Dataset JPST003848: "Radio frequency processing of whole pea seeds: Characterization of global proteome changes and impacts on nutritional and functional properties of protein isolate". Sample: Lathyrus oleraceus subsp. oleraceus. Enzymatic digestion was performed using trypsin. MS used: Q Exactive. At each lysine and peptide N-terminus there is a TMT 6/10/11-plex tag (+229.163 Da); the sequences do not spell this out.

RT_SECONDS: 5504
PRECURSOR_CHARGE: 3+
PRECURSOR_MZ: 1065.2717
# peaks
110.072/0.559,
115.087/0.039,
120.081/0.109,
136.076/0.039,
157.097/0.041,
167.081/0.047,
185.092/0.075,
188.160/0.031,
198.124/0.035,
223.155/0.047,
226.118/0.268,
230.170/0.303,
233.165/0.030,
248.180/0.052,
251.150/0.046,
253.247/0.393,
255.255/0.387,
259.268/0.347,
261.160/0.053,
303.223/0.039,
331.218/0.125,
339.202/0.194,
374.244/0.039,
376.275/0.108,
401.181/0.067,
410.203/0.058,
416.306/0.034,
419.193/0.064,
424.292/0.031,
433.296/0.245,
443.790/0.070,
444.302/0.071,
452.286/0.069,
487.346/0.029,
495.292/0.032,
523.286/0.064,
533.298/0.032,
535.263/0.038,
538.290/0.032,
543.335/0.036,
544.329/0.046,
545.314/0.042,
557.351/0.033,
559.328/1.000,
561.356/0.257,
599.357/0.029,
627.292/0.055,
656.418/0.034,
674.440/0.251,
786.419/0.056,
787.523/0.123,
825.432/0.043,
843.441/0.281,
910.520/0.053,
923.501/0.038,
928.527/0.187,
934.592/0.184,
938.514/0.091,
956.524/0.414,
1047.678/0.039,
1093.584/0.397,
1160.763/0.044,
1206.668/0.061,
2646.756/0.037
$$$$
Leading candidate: TIDPNGLHLPSYSPSPQLIFIIQGK
Reliability: almost certain
Modified residues: only the fixed ones
Monoisotopic mass: 3192.7953 Da
Precursor mass error: -0.6 ppm
Share of listed intensity explained: 58%
Cleavages seen: 11 of 24
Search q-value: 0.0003
Residues whose order the peaks leave open: P4-Q17
Ion assignments:
* 110.072 = imm(H)
* 120.081 = imm(F)
* 136.076 = imm(Y)
* 157.097 = int PS-CO
* 167.081 = int PS-H2O
* 185.092 = int PS
* 198.124 = int PQ-CO
* 223.155 = int LH-CO
* 226.118 = int PQ
* 230.170 = whole tag
* 233.165 = int IF-CO
* 251.150 = int LH
* 261.160 = int IF
* 303.223 = a1
* 331.218 = b1
* 339.202 = int PQL
* 374.244 = int LIF
* 376.275 = y1
* 410.203 = int PSPQ
* 416.306 = a2
* 433.296 = y2
* 444.302 = b2
* 452.286 = int PQLI
* 523.286 = int PSPQL
* 544.329 = y3-NH3
* 559.328 = b3
* 561.356 = y3
* 599.357 = int PQLIF
* 674.440 = y4
* 787.523 = y5
* 923.501 = b7-NH3
* 934.592 = y6
* 1047.678 = y7
* 1160.763 = y8